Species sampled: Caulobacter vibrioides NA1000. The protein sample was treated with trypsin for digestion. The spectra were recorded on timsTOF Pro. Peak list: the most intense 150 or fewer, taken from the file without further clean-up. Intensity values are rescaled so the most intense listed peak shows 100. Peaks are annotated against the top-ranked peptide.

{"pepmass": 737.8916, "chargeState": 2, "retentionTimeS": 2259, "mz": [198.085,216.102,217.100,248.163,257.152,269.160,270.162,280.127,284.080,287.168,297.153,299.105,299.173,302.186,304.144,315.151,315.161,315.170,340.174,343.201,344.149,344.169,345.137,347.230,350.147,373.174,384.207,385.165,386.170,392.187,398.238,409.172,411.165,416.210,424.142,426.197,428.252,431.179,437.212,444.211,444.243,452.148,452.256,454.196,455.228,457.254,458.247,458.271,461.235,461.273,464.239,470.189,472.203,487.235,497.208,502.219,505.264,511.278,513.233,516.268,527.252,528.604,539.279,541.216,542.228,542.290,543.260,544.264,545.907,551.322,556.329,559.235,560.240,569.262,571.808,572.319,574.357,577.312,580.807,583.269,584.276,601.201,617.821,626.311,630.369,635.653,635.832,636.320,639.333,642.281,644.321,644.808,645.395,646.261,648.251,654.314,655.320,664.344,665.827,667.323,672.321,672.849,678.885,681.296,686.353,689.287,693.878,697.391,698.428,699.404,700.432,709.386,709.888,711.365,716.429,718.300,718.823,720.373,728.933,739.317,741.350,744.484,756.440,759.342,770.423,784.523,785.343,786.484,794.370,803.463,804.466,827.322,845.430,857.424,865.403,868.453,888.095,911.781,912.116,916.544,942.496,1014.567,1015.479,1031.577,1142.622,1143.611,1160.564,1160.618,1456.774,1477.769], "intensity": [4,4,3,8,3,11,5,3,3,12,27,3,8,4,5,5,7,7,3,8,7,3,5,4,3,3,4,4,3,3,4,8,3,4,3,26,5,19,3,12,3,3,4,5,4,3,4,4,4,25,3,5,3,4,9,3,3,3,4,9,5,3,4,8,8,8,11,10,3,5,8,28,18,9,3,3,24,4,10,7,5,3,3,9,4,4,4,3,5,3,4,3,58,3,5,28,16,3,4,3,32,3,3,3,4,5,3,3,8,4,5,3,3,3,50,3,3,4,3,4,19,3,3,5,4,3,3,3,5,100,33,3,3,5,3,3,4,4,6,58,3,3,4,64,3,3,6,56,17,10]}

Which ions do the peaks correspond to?
y8 at 803.463; y10 at 1031.577; y9 at 916.544; y6 at 645.395; y11 at 1160.618; y7 at 716.429; y8 isotope at 804.466; b7 at 672.321; b7-H2O at 654.314; b6 at 559.235; b4-H2O at 297.153; b5-H2O at 426.197; y4 at 461.273; y5 at 574.357; b8-H2O at 741.350; SVED internal at 431.179; b6 isotope at 560.240; b7-H2O isotope at 655.320; b5 at 444.211; y11²⁺ at 580.807; ALN internal at 299.173; y7-H2O at 698.428; y2 at 248.163; ISAA internal at 343.201; VED internal at 344.149; b4 at 315.170; b8 at 759.342; LNVT internal at 428.252; b3-H2O at 198.085; y3 at 347.230; y7-NH3 at 699.404; b3 at 216.102; ALNV internal at 398.238; y14²⁺ isotope at 709.888; y14²⁺ at 709.386; y11-H2O at 1142.622; y11-NH3 at 1143.611; y4-NH3 at 444.243; y11-H2O²⁺ at 571.808

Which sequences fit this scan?
GASVEDISAALNVTK, very high

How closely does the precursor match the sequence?
We calculate m/z 737.8910, so the error is +0.8 ppm.